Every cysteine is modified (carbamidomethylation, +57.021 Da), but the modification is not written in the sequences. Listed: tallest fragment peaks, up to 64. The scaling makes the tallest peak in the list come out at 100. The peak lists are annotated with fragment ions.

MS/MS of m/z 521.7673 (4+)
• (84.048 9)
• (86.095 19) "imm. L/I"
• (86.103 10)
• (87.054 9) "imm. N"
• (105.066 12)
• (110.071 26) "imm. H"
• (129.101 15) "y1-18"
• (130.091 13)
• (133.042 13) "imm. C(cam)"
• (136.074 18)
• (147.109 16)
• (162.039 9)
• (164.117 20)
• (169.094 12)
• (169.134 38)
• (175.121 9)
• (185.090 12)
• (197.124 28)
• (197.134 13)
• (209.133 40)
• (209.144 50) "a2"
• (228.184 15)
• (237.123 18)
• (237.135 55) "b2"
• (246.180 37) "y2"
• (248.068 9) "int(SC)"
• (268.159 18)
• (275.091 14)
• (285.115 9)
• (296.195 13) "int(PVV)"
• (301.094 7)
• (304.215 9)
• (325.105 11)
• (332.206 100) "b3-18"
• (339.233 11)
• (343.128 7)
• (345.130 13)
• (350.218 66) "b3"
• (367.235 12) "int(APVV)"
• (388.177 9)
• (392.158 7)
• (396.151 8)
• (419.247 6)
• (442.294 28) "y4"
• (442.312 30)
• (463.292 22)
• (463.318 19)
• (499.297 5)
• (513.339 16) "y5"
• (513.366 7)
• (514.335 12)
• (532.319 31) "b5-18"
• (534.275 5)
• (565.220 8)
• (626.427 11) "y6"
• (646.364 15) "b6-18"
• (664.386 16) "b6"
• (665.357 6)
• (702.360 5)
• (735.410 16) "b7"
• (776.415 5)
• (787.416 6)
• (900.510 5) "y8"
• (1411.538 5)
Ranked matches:
  HVIISNASCTTNCLAPVVK [0.99]
PTMs: only the fixed ones
Elemental formula: C88H150N26O28S2
Theoretical neutral mass: 2083.0554 Da
Error: -7.3 ppm
Matched intensity: 50%
Backbone bonds with an ion: 9 of 18
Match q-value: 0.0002
Organism: Bacillus subtilis
Observed mass: 2083.040 Da
Residues the ladder does not order: H1-V2, I4-N6, S8-T11, N12-C13, P16-V17, V18-K19

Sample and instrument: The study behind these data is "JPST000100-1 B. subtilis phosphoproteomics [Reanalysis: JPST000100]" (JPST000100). Sample origin: Bacillus subtilis. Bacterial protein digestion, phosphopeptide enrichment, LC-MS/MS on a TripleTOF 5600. Experimental condition: extract: phosphopeptide enrichment. The protease here was trypsin. Mass spectrometer: TripleTOF 5600.